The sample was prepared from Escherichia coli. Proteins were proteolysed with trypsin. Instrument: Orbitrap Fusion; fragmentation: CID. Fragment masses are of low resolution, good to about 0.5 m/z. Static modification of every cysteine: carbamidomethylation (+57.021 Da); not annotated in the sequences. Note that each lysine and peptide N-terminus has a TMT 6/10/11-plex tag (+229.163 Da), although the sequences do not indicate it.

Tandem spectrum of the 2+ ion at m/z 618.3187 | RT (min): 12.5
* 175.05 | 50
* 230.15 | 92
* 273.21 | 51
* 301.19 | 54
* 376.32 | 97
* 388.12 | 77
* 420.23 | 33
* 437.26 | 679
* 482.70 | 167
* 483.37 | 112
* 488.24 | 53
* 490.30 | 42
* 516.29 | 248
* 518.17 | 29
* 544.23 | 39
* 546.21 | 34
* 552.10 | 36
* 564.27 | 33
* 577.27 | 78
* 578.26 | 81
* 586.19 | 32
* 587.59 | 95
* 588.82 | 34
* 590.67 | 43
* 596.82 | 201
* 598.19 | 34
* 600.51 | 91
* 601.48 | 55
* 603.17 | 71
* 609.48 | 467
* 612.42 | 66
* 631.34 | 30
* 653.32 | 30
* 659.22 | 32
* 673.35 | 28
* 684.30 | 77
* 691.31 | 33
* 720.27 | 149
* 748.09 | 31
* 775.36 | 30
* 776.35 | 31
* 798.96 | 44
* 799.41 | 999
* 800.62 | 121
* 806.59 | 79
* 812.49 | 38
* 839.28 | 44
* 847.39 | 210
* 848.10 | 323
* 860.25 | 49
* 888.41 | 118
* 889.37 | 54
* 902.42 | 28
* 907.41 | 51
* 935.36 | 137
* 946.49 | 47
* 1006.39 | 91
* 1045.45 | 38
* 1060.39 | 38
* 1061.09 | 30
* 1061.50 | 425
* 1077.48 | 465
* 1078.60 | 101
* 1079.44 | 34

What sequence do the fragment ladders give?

Taking the precursor at m/z 618.3187 with its charge of 2+, we get a neutral mass of 1234.623 Da.

y series, read from the C-terminus, beginning at water plus a proton (19.018):
y1 175.05: +156.03 = R
y3 437.26: +262.21 = possibly D + F, or D + M(+15.99), or M + M, or V + Y (order not shown)
y(n) 720.27: +283.01 = possibly P + W (order not shown)
y(n) 935.36: +215.09 = possibly N + T, or Q + S (order not shown)
Subtracting the last y ion from MH+: 300.27 = A with the terminal +229.16

b series, reading in from the N-terminus, initial value a proton (1.007):
b1 301.19: +300.18 = A with the terminal +229.16
b2 388.12: +86.93 = S
b3 516.29: +128.17 = Q
b5 684.30: +168.01 = possibly A + P (order not shown)
b6 799.41: +115.11 = D
b7 946.49: +147.08 = F
b8 1061.50: +115.01 = D
How far from the last b ion to MH+ minus water? 156.12 = R

Together the steps give ASQ(168.01 Da)DFDR, with each open stretch written as its mass.

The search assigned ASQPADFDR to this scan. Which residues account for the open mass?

168.01 = PA (calculated 168.090)
Calculated mass 1234.615 Da; observed 1234.623 Da.

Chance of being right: 0.99
Ion assignments: y1 at 175.05, a1 at 273.21, b1 at 301.19, b2 at 388.12, y3-NH3 at 420.23, y3 at 437.26, a3 at 488.24, b3 at 516.29, precursor-H2O++ at 609.48, b5 at 684.30, y6 at 720.27, b6 at 799.41, y8 at 935.36, b7 at 946.49, b8 at 1061.50